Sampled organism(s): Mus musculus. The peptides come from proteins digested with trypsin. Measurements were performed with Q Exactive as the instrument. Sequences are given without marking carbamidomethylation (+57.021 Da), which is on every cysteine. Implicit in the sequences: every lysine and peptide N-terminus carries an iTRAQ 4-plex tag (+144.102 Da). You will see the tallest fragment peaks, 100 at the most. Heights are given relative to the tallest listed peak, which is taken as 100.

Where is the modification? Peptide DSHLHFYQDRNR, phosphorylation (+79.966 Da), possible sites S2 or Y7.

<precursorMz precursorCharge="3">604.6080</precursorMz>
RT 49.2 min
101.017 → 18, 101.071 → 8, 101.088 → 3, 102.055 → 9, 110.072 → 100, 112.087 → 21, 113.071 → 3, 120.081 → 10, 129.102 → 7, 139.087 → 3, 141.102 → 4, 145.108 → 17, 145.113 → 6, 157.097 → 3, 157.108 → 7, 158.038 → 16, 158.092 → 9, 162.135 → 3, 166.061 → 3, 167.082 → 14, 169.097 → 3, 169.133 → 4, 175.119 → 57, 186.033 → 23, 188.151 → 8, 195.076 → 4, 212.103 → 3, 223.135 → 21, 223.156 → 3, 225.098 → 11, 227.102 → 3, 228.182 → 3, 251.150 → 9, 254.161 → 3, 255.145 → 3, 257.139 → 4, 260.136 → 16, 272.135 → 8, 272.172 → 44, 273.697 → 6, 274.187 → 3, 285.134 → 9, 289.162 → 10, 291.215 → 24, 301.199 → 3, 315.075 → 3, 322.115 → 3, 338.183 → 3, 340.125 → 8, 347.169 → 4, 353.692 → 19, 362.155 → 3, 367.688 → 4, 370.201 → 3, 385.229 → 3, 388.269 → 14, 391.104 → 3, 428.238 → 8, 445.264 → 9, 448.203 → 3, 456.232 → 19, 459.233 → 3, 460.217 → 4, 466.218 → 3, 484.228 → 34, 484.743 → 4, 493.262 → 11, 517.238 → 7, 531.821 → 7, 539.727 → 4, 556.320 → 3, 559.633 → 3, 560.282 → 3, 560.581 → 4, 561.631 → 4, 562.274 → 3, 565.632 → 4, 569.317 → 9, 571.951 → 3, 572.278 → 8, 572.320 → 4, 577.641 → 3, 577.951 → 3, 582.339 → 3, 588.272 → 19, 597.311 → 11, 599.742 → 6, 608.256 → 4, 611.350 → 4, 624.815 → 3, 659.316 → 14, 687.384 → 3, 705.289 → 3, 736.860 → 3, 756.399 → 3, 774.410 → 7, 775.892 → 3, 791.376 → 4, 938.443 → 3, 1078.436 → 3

b5^2 at 367.688, b3 at 484.228 and b4 at 597.311 will fit Y7 but will not fit S2. The residue carrying it is Y7: DSHLHFY[Phospho]QDRNR.

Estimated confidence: very strong, 99%
Ion assignments: 101.071 is imm. Q | 110.072 is imm. H | 112.087 is imm. R-NH3 | 120.081 is imm. F | 145.108 is cleaved tag | 157.108 is y1-H2O | 158.092 is y1-NH3 | 175.119 is y1 | 223.135 is y3^2 | 260.136 is b1 | 272.135 is y2-NH3 | 289.162 is y2 | 338.183 is int SHL | 347.169 is b2 | 367.688 is b5^2 | 428.238 is y3-NH3 | 445.264 is y3 | 456.232 is a3 | 466.218 is b3-H2O | 484.228 is b3 | 539.727 is y7^2 | 569.317 is a4 | 571.951 is prec-H3PO4^3 | 597.311 is b4 | 599.742 is y8-NH3^2 | 608.256 is y8^2